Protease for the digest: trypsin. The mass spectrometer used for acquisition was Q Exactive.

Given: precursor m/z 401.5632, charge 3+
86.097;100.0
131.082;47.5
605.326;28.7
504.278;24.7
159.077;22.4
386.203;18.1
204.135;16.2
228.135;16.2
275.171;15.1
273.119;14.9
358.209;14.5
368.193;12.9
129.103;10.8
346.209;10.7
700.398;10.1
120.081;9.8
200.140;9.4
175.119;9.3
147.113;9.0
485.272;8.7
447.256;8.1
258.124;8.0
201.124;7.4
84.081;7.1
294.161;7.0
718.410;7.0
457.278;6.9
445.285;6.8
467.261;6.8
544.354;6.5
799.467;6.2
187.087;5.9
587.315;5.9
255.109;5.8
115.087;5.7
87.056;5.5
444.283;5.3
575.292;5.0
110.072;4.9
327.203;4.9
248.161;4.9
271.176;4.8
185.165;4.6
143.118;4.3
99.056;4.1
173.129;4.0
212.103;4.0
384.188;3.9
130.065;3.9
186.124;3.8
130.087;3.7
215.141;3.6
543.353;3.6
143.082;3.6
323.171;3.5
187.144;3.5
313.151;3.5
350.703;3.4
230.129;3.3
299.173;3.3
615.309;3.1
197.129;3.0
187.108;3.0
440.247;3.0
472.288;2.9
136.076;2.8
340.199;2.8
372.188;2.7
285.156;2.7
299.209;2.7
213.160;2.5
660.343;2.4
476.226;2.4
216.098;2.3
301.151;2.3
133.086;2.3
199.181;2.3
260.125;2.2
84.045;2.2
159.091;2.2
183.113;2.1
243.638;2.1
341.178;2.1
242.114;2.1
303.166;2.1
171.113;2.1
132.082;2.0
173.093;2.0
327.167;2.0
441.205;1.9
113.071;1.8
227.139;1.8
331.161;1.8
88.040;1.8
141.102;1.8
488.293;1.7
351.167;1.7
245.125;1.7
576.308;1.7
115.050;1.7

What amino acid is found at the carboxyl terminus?
Lysine [K].

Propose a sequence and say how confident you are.
SAGGIVLTGTAAGK (prob. 0.99)

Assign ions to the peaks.
Imm-L/I	86.097
a2	131.082
y7	605.326
y6	504.278
b2	159.077
b5	386.203
y2	204.135
internal GGI	228.135
y3	275.171
b4	273.119
a5	358.209
b5-H2O	368.193
y1-H2O	129.103
y4	346.209
y8-H2O	700.398
y1	147.113
b6	485.272
y5	447.256
Imm-K-NH3	84.081
y7-H2O²⁺	294.161
y8	718.410
a6	457.278
b6-H2O	467.261
y9-H2O	799.467
y7-H2O	587.315
b4-H2O	255.109
internal AA-CO	115.087
internal GG-CO	87.056
internal GGIV	327.203
internal IV-CO	185.165
internal GI-CO	143.118
y2-H2O	186.124
y1-NH3	130.087
internal LT	215.141
internal AA	143.082
internal LT-CO	187.144
y8-H2O²⁺	350.703
internal AGGI	299.173
internal LT-H2O	197.129
y2-NH3	187.108
internal IV	213.160
b3	216.098
internal GTAA	301.151
internal TGT	260.125
y6-H2O²⁺	243.638
internal TGT-H2O	242.114
y7²⁺	303.166
internal GI	171.113
internal TA	173.093
internal TGTA	331.161
a4	245.125
internal GG	115.050

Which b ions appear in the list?
b2, b3, b4, b5 and b6.

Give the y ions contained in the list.
y1, y2, y3, y4, y5, y6, y7 and y8.

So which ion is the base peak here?
You are looking at Imm-L/I at m/z 86.097, which corresponds to the immonium ion of leucine or isoleucine.